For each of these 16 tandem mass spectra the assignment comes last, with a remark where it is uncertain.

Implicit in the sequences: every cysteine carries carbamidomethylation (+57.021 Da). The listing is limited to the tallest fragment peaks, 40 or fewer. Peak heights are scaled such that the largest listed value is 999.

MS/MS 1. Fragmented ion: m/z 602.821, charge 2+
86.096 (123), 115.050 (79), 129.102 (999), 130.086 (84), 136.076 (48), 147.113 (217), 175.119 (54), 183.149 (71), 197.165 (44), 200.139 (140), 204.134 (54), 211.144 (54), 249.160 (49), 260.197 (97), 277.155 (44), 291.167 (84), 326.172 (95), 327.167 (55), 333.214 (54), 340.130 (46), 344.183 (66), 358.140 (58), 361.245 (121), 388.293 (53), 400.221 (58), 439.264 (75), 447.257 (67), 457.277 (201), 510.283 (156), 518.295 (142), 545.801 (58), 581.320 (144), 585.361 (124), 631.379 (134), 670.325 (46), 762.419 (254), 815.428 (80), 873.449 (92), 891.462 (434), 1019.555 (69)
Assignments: 147.113 -> y1, 333.214 -> y3, 447.257 -> y4, 518.295 -> y5, 631.379 -> y6, 762.419 -> y7, 891.462 -> y8, 1019.555 -> y9, 510.283 -> y9++, 545.801 -> y10++, 129.102 -> y1-H2O, 130.086 -> y1-NH3, 873.449 -> y8-H2O, 86.096 -> Imm-L/I
Putative IDs:
1. [Acetyl]-AAKEMLANSVK selected as M+1 (high, 90%)
Matched intensity: 59% | Stretches of unproven order: S9-V10

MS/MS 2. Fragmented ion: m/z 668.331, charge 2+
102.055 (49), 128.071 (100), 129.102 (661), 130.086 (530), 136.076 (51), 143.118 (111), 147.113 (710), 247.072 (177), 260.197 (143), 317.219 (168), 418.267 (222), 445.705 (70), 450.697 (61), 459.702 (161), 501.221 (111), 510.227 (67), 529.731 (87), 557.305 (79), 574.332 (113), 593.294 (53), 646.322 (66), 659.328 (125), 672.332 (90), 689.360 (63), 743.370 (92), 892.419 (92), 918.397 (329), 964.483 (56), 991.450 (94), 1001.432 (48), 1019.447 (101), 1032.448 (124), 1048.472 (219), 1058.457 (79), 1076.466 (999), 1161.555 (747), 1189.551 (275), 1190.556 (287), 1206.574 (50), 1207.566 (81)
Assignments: none
Putative IDs: no peptide assigned

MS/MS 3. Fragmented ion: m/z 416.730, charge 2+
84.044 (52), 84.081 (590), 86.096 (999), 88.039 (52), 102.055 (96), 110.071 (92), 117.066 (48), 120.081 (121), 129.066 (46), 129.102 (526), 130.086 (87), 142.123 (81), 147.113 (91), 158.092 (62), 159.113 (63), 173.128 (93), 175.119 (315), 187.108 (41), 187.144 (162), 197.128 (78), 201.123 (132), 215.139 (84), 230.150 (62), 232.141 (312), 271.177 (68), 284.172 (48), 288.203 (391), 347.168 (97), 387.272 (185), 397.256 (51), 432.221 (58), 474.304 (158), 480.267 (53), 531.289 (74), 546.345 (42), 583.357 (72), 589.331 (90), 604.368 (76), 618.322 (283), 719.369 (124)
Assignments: none
Putative IDs: unassigned

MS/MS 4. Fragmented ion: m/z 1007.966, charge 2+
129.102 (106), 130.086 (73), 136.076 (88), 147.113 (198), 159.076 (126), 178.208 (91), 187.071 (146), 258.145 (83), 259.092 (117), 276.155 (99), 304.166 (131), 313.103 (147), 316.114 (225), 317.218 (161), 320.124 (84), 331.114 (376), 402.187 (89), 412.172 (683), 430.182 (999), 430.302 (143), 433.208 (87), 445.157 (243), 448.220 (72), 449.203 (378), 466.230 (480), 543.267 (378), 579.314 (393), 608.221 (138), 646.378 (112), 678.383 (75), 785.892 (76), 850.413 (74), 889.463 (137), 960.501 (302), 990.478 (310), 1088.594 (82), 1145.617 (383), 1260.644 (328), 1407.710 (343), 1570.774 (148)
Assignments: 147.113 -> y1, 317.218 -> y3, 430.302 -> y4, 646.378 -> y6, 889.463 -> y8, 960.501 -> y9, 1088.594 -> y10, 1145.617 -> y11, 1260.644 -> y12, 1407.710 -> y13, 1570.774 -> y14, 785.892 -> y14++, 850.413 -> y15++, 187.071 -> b2, 316.114 -> b3, 445.157 -> b4, 608.221 -> b5, 129.102 -> y1-H2O, 130.086 -> y1-NH3, 159.076 -> a2, 259.092 -> EE internal, 320.124 -> FDG internal, 448.220 -> FDGK internal, 136.076 -> Imm-Y
Putative IDs:
1. N[Deamidated]AEEYFDGKANESELGIK (very high, 99%)
Matched intensity: 45% | Stretches of unproven order: N1-A2, N11-E12, S13-E14, G16-I17

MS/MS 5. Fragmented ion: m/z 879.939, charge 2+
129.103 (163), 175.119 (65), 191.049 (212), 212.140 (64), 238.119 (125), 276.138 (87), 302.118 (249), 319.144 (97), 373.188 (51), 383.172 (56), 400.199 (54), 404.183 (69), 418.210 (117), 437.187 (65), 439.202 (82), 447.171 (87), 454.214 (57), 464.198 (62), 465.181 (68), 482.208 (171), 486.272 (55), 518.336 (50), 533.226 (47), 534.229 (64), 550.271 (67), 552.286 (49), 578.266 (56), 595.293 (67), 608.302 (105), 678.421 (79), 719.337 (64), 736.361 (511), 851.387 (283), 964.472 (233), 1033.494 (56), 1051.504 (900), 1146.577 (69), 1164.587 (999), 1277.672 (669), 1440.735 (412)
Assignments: 175.119 -> y1, 608.302 -> y6, 736.361 -> y7, 851.387 -> y8, 964.472 -> y9, 1051.504 -> y10, 1164.587 -> y11, 1277.672 -> y12, 1440.735 -> y13, 719.337 -> y7-NH3, 1033.494 -> y10-H2O, 1146.577 -> y11-H2O, 518.336 -> KYIL internal
Putative IDs:
1. [Acetyl]-M[Oxidation]KYILSIDQGTTSSR selected as M+1 (very high, 99%)
Matched intensity: 65% | Stretches of unproven order: M1-K2, G10-S14

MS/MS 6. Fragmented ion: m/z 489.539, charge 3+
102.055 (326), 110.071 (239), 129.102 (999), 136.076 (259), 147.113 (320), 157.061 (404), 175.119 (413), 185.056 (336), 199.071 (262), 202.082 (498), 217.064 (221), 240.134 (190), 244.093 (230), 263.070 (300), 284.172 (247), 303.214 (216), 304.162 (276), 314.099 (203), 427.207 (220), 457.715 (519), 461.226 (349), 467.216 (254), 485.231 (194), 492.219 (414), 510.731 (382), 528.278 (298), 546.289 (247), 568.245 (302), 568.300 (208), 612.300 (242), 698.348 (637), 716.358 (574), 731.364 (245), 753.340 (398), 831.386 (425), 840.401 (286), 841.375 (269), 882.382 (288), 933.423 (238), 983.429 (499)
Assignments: none
Putative IDs: no confident match

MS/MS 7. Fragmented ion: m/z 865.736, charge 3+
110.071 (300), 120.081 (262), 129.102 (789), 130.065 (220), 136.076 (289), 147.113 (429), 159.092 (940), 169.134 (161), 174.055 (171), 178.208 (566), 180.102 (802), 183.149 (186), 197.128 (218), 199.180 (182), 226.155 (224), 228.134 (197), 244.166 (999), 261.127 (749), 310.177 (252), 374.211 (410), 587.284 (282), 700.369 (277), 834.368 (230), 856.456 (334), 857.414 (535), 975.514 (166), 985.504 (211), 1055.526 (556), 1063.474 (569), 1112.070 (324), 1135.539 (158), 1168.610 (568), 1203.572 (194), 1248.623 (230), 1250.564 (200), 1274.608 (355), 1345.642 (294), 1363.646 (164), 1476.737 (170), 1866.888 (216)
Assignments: none
Putative IDs: unidentified

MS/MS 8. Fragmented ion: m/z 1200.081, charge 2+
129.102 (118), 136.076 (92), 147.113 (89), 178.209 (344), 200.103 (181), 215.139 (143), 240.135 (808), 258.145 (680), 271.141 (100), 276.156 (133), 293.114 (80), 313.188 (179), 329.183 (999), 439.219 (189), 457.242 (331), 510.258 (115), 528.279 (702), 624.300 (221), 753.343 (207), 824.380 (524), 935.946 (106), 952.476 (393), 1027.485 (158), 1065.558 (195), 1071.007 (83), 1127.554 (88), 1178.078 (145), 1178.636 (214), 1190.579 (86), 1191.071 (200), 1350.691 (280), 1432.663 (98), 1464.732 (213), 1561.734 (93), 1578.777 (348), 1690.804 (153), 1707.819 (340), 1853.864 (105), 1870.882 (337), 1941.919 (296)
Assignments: 147.113 -> y1, 276.156 -> y2, 439.219 -> y3, 510.258 -> y4, 624.300 -> y5, 753.343 -> y6, 824.380 -> y7, 952.476 -> y8, 1065.558 -> y9, 1178.636 -> y10, 1350.691 -> y12, 1464.732 -> y13, 1578.777 -> y14, 1707.819 -> y15, 1870.882 -> y16, 935.946 -> y16++, 1941.919 -> y17, 129.102 -> y1-H2O, 258.145 -> y2-H2O, 1690.804 -> y15-NH3, 1853.864 -> y16-NH3, 1190.579 -> precursor-H2O++, 1191.071 -> precursor-NH3++, 293.114 -> YE internal, 329.183 -> KAE internal, 136.076 -> Imm-Y
Putative IDs:
1. [Acetyl]-TLAQ[Deamidated]AYENNGDLLKAENAYEK selected as M+1 (moderate, 80%)
2. [Acetyl]-TLAQAYENNGDLLKAENAYEK selected as M+2 (very low, 10%)

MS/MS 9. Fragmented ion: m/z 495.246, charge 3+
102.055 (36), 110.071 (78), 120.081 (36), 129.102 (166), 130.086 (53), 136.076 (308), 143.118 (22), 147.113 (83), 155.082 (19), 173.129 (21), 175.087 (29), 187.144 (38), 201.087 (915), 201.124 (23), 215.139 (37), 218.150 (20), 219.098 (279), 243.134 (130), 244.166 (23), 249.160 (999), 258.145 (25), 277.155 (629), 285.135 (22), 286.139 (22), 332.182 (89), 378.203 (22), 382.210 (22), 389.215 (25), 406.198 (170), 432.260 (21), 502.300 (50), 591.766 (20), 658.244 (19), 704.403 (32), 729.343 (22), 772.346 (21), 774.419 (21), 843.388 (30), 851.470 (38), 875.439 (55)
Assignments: none
Putative IDs: unidentified

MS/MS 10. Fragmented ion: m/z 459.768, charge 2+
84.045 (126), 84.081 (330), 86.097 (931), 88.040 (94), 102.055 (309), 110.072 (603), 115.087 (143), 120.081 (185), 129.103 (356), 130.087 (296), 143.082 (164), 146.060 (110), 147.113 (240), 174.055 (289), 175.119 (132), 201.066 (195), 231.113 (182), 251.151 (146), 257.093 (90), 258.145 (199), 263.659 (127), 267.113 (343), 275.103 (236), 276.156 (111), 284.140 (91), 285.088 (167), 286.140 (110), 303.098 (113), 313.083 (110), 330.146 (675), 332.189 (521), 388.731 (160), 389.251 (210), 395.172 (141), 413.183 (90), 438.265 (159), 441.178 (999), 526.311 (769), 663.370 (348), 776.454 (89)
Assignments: 175.119 -> y1, 389.251 -> y3, 526.311 -> y4, 263.659 -> y4++, 663.370 -> y5, 332.189 -> y5++, 776.454 -> y6, 388.731 -> y6++, 86.097 -> Imm-L/I, 110.072 -> Imm-H
Putative IDs:
1. [Acetyl]-VLHHLTR selected as M+1 (high, 90%)
Matched intensity: 36% | Stretches of unproven order: L5-T6

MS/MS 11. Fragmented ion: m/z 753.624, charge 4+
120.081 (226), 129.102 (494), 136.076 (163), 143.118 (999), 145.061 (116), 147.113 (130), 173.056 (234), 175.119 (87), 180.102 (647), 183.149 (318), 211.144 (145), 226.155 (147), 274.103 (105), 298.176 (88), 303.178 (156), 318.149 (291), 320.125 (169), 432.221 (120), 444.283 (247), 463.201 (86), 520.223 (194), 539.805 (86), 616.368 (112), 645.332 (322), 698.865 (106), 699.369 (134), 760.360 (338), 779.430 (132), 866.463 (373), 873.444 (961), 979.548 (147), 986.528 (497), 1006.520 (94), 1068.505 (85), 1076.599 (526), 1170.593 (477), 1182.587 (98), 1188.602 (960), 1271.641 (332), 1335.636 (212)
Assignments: none
Putative IDs: no confident match

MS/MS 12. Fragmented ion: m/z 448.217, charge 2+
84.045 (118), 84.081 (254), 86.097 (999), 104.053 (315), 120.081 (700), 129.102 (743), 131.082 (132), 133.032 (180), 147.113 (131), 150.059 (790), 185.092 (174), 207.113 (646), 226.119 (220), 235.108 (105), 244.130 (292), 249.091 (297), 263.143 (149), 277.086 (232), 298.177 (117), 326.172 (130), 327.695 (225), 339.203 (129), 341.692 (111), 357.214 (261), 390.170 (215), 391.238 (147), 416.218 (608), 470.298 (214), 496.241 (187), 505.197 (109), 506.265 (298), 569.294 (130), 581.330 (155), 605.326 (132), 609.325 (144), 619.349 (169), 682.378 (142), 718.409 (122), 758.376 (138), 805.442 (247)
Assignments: 150.059 -> y1, 263.143 -> y2, 391.238 -> y3, 506.265 -> y4, 619.349 -> y5, 277.086 -> b2, 390.170 -> b3, 505.197 -> b4, 326.172 -> b3-CH4SO, 569.294 -> b5-CH4SO, 682.378 -> b6-CH4SO, 249.091 -> a2, 416.218 -> precursor-CH4SO++, 357.214 -> IDK internal, 470.298 -> IDKL internal, 84.045 -> Imm-E-H2O, 84.081 -> Imm-K-NH3, 86.097 -> Imm-L/I, 104.053 -> Imm-M
Putative IDs:
1. M[Oxidation]EIDKLM (very high, 99%)
Matched intensity: 53% | Stretches of unproven order: M1-E2

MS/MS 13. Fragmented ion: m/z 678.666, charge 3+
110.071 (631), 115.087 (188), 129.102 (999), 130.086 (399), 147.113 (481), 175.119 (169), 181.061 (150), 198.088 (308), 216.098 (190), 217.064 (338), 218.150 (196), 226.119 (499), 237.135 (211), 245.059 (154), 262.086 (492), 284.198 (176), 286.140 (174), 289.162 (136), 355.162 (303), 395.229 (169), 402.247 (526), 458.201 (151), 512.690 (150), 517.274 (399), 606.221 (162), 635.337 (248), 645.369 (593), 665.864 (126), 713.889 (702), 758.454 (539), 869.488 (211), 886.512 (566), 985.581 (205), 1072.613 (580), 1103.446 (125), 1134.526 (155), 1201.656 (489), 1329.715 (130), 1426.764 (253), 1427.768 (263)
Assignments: none
Putative IDs: no confident match

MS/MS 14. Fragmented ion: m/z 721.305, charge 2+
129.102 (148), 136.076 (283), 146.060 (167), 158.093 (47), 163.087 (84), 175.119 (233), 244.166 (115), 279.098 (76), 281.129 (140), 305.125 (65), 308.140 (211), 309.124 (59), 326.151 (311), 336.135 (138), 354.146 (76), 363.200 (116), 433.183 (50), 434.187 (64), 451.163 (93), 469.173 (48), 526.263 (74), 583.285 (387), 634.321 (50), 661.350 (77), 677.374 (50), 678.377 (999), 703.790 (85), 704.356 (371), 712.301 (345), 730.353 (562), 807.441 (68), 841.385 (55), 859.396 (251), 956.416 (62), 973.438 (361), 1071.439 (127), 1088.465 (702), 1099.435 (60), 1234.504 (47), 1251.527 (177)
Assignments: none
Putative IDs: no peptide assigned

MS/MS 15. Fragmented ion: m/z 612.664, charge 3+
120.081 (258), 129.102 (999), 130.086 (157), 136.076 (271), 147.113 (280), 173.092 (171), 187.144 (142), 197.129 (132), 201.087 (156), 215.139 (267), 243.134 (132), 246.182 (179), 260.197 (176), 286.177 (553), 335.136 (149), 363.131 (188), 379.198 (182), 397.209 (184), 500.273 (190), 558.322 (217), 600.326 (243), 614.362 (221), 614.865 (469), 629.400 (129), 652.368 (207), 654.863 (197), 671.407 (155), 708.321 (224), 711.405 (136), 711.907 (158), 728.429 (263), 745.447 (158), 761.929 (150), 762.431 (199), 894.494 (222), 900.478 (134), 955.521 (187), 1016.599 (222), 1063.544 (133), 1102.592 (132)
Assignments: none
Putative IDs: not identified

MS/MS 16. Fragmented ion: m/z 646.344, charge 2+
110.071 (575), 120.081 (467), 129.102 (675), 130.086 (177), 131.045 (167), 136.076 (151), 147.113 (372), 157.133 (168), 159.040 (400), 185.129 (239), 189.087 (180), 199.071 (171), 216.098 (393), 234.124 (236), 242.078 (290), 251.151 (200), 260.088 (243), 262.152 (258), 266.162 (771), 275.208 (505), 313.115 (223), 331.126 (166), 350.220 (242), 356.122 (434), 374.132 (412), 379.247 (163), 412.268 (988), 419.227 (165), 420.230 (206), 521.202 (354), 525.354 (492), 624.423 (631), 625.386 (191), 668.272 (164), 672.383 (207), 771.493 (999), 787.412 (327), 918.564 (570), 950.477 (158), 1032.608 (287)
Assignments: 147.113 -> y1, 275.208 -> y2, 412.268 -> y3, 525.354 -> y4, 624.423 -> y5, 771.493 -> y6, 918.564 -> y7, 521.202 -> b4, 668.272 -> b5, 129.102 -> y1-H2O, 130.086 -> y1-NH3, 251.151 -> IH internal, 266.162 -> HK internal, 350.220 -> VIH internal, 379.247 -> IHK internal, 110.071 -> Imm-H, 120.081 -> Imm-F
Putative IDs:
1. [Acetyl]-DTN[Deamidated]FFVIHKK (high, 85%)
Matched intensity: 60% | Stretches of unproven order: D1-N3

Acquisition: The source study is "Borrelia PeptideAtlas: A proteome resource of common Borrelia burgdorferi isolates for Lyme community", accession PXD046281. The origin of the sample is Borreliella burgdorferi. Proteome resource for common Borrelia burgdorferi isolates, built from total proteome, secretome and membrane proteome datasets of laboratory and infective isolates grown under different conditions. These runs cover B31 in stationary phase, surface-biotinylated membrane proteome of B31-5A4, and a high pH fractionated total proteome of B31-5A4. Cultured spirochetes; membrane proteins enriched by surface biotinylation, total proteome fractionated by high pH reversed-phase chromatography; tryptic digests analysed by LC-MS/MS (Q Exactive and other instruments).